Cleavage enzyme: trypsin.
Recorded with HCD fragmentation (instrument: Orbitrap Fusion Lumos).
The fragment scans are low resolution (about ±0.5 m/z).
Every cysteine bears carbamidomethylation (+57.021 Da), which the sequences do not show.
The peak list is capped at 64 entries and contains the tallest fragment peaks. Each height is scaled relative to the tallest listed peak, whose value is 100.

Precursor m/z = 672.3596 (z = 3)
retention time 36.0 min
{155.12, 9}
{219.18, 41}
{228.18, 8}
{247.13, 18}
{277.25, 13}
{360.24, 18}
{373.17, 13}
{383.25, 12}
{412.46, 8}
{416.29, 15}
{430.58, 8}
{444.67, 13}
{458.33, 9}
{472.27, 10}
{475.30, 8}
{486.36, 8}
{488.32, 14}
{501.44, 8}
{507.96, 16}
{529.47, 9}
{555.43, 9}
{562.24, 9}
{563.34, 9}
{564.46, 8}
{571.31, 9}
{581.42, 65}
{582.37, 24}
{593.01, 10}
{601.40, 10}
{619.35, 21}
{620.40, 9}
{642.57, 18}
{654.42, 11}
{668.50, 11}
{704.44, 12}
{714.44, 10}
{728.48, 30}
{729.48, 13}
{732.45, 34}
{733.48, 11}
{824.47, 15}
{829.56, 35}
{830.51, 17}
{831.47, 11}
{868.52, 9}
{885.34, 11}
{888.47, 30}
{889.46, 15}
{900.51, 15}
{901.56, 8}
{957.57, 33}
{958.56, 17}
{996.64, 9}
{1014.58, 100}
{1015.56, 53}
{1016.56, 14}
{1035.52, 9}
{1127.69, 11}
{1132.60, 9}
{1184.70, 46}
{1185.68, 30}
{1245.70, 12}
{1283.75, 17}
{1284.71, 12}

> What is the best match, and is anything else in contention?
M[+15.9949]VLDSGIVGLGGATFPTHVK
How sure: high, 99%

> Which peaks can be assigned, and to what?
219.18 [a2] | 228.18 [y2-18] | 247.13 [b2] | 360.24 [b3] | 383.25 [y3] | 475.30 [b4] | 501.44 [b10^2] | 507.96 [y10^2] | 562.24 [b5] | 563.34 [y5-18] | 581.42 [y5] | 582.37 [y5 13C] | 593.01 [y12^2] | 601.40 [b6-18] | 619.35 [b6] | 620.40 [b6 13C] | 642.57 [y13^2] | 704.44 [a7] | 714.44 [b7-18] | 728.48 [y6] | 729.48 [y6 13C] | 732.45 [b7] | 733.48 [b7 13C] | 829.56 [y7] | 830.51 [y7 13C] | 885.34 [y18^2 or b18^2] | 888.47 [b9] | 889.46 [b9 13C] | 900.51 [y8] | 901.56 [y8 13C] | 957.57 [y9] | 958.56 [y9 13C] | 1014.58 [y10] | 1015.56 [y10 13C] | 1127.69 [y11] | 1184.70 [y12] | 1185.68 [y12 13C] | 1283.75 [y13] | 1284.71 [y13 13C]